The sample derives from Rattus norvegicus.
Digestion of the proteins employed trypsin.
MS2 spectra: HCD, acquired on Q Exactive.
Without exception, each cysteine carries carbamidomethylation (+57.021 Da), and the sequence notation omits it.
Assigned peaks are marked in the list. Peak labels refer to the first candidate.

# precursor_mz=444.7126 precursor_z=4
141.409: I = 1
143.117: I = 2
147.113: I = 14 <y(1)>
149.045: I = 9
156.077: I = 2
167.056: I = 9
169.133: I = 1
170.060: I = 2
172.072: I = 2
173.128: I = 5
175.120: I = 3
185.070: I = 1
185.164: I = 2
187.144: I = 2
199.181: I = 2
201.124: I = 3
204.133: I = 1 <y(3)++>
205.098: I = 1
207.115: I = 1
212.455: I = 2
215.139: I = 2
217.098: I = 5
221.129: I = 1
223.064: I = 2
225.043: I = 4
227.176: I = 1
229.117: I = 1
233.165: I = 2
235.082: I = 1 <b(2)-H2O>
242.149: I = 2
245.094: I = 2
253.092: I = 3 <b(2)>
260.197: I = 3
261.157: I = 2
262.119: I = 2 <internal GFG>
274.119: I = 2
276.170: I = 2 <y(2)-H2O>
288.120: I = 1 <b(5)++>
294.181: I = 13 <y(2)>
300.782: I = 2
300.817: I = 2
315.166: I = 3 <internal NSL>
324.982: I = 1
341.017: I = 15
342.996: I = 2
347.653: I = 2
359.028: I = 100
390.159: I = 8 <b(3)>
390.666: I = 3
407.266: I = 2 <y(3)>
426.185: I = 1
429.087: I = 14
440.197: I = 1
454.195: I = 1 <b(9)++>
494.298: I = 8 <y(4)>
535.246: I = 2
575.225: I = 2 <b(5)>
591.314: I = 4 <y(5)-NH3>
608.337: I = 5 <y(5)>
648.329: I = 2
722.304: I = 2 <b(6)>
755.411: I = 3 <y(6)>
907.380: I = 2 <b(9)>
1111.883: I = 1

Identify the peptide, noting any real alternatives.
HN[Deamidated]HQGFGAGNFNSLFK - strong, 90%; alternatively HNHQ[Deamidated]GFGAGNFNSLFK - very weak, 5%
The peaks do not settle the modification site.

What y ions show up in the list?
y1, y2, y3, y4, y5 and y6.